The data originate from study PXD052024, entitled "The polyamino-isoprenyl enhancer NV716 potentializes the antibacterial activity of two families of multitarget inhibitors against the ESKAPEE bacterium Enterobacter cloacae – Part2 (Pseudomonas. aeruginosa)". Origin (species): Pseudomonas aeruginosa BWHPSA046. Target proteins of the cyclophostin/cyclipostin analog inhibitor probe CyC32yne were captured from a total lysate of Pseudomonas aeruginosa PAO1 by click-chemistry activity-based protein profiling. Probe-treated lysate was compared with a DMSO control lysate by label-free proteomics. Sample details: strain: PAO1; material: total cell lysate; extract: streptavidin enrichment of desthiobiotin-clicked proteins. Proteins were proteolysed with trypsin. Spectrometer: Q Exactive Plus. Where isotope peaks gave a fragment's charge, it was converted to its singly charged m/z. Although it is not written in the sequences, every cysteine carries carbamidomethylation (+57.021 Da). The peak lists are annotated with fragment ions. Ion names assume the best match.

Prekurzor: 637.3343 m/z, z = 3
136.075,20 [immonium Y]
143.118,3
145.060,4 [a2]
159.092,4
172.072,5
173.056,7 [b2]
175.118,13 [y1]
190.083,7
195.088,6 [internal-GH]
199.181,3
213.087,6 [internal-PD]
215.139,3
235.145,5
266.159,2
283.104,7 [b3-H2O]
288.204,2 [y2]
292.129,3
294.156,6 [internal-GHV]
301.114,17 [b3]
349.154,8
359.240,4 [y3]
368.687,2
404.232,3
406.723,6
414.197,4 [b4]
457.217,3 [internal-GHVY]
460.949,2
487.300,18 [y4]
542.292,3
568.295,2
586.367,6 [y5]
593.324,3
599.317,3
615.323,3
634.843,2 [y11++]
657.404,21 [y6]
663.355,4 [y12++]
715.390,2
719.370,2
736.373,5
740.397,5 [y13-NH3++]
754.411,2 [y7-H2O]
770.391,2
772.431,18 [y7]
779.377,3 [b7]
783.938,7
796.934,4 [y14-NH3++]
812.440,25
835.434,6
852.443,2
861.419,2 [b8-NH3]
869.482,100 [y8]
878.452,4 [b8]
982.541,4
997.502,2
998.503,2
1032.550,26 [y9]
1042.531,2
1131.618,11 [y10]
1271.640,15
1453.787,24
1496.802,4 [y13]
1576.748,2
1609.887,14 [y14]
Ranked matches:
1. DGQLK[Carbamyl]GHVYPDAVQALR: 90%
Modifications: carbamylation on K5
Calculated mass: 1908.9806 Da
Intensity explained: 66%
Cleavages seen: 15 of 16
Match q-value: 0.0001
Precursor neutral mass: 1908.981 Da